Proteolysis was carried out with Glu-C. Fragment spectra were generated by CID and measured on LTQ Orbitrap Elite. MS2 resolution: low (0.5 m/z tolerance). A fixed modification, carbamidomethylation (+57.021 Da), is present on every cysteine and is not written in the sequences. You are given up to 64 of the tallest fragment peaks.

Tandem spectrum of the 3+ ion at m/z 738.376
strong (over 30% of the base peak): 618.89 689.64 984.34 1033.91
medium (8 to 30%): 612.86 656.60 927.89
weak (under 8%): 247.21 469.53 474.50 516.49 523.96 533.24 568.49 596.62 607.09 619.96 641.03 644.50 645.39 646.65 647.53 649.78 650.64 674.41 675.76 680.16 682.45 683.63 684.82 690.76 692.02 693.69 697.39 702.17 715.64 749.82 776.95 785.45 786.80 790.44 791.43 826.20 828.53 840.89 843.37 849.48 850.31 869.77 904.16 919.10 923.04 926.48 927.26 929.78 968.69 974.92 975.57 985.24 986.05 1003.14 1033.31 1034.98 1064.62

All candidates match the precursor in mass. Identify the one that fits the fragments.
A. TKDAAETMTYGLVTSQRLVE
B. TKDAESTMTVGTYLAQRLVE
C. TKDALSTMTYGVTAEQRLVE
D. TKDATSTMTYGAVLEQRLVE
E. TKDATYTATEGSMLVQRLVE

B, TKDAESTMTVGTYLAQRLVE.

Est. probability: 0.99
Peak identities: 247.21 [y2+]; 516.49 [y4+]; 612.86 [b17-H2O+++]; 618.89 [b17+++]; 644.50 [y5+]; 645.39 [y5+ isotope]; 656.60 [b18+++]; 675.76 [y12++]; 689.64 [b19+++]; 693.69 [b13++]; 715.64 [y6+]; 785.45 [b15++]; 828.53 [y7+]; 849.48 [b16++]; 927.89 [b17++]; 984.34 [b18++]; 1033.91 [b19++]